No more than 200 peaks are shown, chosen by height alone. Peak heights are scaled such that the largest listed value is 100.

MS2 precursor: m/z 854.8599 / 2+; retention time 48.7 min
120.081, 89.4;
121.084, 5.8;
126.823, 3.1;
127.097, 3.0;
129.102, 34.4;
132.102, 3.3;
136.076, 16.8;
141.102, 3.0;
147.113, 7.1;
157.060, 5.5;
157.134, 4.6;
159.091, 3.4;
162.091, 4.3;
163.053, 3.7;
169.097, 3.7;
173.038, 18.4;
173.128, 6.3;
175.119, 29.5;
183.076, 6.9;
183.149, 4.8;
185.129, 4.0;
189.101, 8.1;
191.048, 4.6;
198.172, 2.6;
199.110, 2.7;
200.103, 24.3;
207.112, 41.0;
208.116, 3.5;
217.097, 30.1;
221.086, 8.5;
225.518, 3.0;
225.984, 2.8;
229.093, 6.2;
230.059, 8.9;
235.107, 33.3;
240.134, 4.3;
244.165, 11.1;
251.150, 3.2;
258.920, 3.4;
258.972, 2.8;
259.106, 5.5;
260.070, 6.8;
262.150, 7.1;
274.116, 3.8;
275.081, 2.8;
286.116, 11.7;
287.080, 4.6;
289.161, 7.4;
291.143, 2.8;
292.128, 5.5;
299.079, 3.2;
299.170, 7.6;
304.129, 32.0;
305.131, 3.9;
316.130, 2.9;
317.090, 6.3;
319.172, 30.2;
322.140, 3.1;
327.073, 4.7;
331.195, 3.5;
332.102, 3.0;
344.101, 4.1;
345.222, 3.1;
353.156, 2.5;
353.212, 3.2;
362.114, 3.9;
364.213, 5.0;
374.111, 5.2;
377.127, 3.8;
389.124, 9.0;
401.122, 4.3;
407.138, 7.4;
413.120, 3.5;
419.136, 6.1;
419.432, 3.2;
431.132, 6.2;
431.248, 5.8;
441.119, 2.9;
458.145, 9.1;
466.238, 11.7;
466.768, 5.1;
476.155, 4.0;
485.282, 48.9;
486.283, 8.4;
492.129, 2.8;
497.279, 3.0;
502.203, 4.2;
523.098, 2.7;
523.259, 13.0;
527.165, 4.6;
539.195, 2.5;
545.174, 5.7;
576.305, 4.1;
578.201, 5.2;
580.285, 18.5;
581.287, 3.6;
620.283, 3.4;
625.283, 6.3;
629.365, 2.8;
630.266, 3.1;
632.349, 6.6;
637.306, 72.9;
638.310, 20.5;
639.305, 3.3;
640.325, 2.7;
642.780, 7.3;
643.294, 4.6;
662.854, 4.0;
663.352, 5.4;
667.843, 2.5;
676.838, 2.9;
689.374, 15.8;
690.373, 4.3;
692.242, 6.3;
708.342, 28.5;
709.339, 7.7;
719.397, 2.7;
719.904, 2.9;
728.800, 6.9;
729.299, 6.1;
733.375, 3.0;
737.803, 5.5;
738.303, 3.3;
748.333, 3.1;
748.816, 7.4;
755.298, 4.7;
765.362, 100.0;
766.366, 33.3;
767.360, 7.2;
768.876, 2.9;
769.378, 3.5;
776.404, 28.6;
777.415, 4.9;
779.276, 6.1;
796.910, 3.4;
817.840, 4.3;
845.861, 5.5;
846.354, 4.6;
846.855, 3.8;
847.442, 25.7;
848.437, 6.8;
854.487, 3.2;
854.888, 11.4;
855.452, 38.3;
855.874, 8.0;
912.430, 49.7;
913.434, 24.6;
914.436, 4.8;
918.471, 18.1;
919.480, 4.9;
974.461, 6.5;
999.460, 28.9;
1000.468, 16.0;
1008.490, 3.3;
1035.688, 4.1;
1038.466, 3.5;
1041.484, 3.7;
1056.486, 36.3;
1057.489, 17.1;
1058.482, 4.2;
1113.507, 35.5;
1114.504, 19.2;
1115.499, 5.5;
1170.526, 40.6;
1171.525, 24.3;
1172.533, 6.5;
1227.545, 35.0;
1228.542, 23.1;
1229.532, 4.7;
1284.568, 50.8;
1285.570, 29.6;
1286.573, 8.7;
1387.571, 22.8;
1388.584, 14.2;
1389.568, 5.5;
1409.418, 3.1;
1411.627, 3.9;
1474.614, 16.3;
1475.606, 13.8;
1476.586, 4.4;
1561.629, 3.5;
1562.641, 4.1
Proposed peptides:
1. FSSCGGGGGSFGAGGGFGSR, almost certain, 99%
PTMs: none
Monoisotopic mass: 1707.7060 Da
Explained intensity: 63%
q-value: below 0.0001
Protein match: Keratin, type II cytoskeletal 1 (KRT1, P04264)
Precursor neutral mass: 1707.705 Da
Residues the ladder does not order: none
What each peak is: 175.119 y1, 262.150 y2, 319.172 y3, 466.238 y4, 523.259 y5, 580.285 y6, 637.306 y7, 708.342 y8, 765.362 y9, 912.430 y10, 999.460 y11, 1056.486 y12, 1113.507 y13, 1170.526 y14, 1227.545 y15, 1284.568 y16, 642.780 y16++, 1387.571 y17, 1474.614 y18, 737.803 y18++, 1561.629 y19, 235.107 b2, 322.140 b3, 539.195 b6, 620.283 y7-NH3, 748.333 y9-NH3, 1038.466 y12-H2O, 728.800 y18-H2O++, 217.097 b2-H2O, 304.129 b3-H2O, 407.138 b4-H2O, 578.201 b7-H2O, 692.242 b9-H2O, 779.276 b10-H2O, 207.112 a2, 845.861 p-H2O++, 163.053 SC-CO internal, 173.038 SC-H2O internal, 191.048 SC internal, 229.093 GGGG internal, 274.116 GSF-H2O internal, 275.081 CGGG internal, 292.128 GSF internal, 120.081 immonium F, 121.084 immonium F iso1, 208.116 a2 iso1, 305.131 b3-H2O iso1, 581.287 y6 iso1, 638.310 y7 iso1, 709.339 y8 iso1, 729.299 y18-H2O++ iso1, 738.303 y18++ iso1, 766.366 y9 iso1, 913.434 y10 iso1, 914.436 y10 iso2, 1000.468 y11 iso1, 1057.489 y12 iso1, 1114.504 y13 iso1, 1115.499 y13 iso2, 1171.525 y14 iso1, 1172.533 y14 iso2, 1228.542 y15 iso1, 1285.570 y16 iso1, 1286.573 y16 iso2, 1388.584 y17 iso1, 1475.606 y18 iso1, 1562.641 y19 iso1

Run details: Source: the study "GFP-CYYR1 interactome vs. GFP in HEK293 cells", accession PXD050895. Organism(s): Homo sapiens. Experimental condition: strain: HEK293; material: cell lysate; extract: GFP-Trap affinity pull-down. Proteolytic enzyme: trypsin. Acquisition: HCD on Q Exactive HF-X.